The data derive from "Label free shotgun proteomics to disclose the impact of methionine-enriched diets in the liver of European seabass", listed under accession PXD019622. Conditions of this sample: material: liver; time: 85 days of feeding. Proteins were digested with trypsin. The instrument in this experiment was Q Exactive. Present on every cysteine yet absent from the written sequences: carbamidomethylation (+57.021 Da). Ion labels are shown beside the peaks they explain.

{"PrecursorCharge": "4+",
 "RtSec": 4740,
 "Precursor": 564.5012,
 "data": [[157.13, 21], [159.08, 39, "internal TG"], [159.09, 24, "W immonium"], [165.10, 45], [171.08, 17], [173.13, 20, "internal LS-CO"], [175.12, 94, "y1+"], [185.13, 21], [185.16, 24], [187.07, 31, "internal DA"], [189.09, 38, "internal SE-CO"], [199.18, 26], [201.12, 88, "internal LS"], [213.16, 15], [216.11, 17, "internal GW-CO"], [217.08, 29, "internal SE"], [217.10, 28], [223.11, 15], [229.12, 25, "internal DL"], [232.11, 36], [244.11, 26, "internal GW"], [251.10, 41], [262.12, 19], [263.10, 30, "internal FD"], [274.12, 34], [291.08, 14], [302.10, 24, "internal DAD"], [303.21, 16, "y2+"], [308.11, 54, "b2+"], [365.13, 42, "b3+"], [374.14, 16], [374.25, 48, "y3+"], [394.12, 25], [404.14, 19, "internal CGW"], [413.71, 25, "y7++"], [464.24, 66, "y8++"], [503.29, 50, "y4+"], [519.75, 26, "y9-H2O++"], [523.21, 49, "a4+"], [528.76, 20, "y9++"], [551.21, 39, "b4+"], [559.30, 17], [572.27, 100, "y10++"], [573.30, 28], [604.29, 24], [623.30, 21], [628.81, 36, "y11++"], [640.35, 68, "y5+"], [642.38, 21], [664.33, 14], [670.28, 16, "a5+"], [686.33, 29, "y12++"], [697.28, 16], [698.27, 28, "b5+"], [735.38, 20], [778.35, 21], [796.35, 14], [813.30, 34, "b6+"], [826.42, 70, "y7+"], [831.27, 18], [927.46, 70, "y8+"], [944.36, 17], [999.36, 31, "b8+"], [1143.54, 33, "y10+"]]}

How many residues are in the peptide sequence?
19 residues in total.

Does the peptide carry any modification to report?
None.

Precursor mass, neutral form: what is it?
2253.976 Da, calculated as (m/z − 1.00728) × 4.

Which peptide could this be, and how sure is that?
FCGWFDADLSETGEHEAKR
Confidence: very high
Competing matches: none found

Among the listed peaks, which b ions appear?
b2, b3, b4, b5, b6 and b8.

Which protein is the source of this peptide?
Phosphoglycerate mutase (pgam1b, A0A8C4NP48), residues 22 to 40.